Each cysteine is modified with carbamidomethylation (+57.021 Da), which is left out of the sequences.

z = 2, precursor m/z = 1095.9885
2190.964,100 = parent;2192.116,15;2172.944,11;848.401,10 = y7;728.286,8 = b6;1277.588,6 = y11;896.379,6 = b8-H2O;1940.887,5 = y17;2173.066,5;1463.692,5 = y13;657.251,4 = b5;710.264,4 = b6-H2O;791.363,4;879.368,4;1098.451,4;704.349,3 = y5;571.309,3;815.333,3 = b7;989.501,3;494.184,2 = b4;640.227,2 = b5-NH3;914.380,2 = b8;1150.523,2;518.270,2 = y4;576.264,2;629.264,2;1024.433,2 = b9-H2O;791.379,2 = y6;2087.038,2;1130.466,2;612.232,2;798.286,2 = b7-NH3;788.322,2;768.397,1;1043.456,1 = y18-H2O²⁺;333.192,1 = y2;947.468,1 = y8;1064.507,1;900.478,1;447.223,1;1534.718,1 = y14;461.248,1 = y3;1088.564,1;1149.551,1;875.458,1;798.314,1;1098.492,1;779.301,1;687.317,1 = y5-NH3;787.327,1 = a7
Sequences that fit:
* SYENYASVQSDVGSWGQWK | almost certain
Modified residues: none | Monoisotopic mass: 2189.9654 Da | Precursor error: -1.4 ppm | Matched intensity: 71% | Bond coverage: 13 of 18 | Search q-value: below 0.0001 | Order not shown by the fragments: S1-Y2, E3-N4, Q9-D11, W18-K19

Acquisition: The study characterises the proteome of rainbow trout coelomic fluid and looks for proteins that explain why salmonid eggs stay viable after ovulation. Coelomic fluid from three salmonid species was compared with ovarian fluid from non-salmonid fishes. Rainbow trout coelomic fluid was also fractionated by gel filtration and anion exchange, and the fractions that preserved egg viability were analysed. The proteins had been digested by trypsin. The mass spectrometer used for acquisition was timsTOF Pro.